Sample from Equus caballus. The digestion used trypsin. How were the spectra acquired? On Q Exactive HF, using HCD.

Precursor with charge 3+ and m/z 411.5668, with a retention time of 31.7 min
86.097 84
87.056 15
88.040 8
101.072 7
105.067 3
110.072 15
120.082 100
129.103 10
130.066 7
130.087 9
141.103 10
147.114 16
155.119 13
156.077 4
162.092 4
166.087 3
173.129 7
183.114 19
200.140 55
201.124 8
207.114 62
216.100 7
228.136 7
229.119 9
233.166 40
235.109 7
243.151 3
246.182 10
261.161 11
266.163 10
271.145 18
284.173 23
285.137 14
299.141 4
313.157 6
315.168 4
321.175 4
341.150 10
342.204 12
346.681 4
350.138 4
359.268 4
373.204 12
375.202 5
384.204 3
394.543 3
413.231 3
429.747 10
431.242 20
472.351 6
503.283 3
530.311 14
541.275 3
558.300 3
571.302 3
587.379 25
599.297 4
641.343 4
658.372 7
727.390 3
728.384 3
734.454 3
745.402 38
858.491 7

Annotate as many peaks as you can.
147.114: y1
284.173: y2
431.242: y3
530.311: y4
658.372: y5
745.402: y6
373.204: y6^2
858.491: y7
429.747: y7^2
503.283: y8^2
228.136: b2
375.202: b3
129.103: y1-H2O
130.087: y1-NH3
266.163: y2-H2O
413.231: y3-H2O
641.343: y5-NH3
321.175: y5-NH3^2
727.390: y6-H2O
558.300: b5-NH3
87.056: a1
200.140: a2
173.129: int LS-CO
183.114: int LS-H2O
201.124: int LS
216.100: int SQ
233.166: int LF-CO
261.161: int LF
285.137: int FH
315.168: int SQV
384.204: int VFH
86.097: imm L/I
101.072: imm Q
110.072: imm H
120.082: imm F

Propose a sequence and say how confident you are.
* NLFLSQVFHK (99%)
Looks chimeric with: SFDLLVK [z=2] - b2 235.109, y2 246.182, b3 350.138, y3 359.268, y4 472.351, y5 587.379